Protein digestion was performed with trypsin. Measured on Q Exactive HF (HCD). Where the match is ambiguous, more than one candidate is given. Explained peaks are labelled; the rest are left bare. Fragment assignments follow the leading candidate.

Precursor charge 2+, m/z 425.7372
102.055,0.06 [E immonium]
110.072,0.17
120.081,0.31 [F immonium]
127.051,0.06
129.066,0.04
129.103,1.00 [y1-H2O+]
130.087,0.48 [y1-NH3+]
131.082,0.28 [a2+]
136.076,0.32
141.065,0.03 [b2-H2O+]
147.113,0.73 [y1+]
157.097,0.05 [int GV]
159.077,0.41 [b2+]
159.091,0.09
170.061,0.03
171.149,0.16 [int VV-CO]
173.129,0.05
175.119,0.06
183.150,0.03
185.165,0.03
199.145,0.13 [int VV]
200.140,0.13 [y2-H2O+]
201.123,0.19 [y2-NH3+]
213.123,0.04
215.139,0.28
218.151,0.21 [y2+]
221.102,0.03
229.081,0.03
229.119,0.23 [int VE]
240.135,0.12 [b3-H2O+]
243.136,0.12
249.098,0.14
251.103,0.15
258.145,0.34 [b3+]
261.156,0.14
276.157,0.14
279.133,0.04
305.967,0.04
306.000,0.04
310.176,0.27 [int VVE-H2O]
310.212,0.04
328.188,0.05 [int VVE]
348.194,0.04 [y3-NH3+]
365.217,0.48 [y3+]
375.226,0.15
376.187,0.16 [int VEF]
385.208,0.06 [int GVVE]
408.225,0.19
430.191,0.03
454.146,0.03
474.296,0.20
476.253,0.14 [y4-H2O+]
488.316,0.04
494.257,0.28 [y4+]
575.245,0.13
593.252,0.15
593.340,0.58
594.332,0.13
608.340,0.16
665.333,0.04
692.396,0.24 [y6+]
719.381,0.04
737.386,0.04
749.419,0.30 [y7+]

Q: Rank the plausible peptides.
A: TGVVEFAK
Estimated probability: 0.99
Other contenders: nothing close

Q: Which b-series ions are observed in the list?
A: b2 and b3.